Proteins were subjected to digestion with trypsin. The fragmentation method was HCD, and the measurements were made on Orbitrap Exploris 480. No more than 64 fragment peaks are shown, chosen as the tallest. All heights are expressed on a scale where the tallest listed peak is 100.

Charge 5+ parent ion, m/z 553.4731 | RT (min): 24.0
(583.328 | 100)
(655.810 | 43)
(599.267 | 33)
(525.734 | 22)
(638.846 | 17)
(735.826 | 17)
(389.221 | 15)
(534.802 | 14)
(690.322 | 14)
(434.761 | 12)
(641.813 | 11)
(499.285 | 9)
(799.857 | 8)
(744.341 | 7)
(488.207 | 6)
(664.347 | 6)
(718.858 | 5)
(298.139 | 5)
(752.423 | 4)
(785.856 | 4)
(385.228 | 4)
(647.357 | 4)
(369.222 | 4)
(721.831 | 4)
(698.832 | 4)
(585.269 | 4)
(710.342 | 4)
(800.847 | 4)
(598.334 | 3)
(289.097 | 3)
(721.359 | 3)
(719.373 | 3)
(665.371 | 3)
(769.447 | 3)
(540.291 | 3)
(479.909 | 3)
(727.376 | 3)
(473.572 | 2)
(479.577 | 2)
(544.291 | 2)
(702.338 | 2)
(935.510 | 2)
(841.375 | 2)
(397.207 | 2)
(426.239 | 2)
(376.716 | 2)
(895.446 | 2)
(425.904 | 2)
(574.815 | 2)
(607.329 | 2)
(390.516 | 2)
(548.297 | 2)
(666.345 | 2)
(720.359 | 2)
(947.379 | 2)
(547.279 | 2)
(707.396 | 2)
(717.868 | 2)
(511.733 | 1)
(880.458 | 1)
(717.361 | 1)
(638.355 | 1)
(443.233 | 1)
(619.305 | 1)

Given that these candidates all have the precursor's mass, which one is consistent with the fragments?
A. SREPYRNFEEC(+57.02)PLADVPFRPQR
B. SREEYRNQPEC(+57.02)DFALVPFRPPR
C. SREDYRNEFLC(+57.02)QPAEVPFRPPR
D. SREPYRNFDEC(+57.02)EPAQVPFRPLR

Choice C, SREDYRNEFLC(+57.02)QPAEVPFRPPR.

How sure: 99%
Peak assignments:
289.097	int C(+57.02)Q
298.139	int PAE
369.222	y3+
376.716	y6-NH3++
385.228	y6++
389.221	y10+++
397.207	int PAEV
434.761	y7++
488.207	b4+
499.285	y8++
525.734	b8++
534.802	y9++
574.815	y10-NH3++
583.328	y10++
599.267	b9++
638.355	y11-H2O++
638.846	y11-NH3++
647.357	y11++
655.810	b10++
718.858	y12-NH3++
727.376	y12++
735.826	b11++
752.423	y6-NH3+
769.447	y6+
799.857	b12++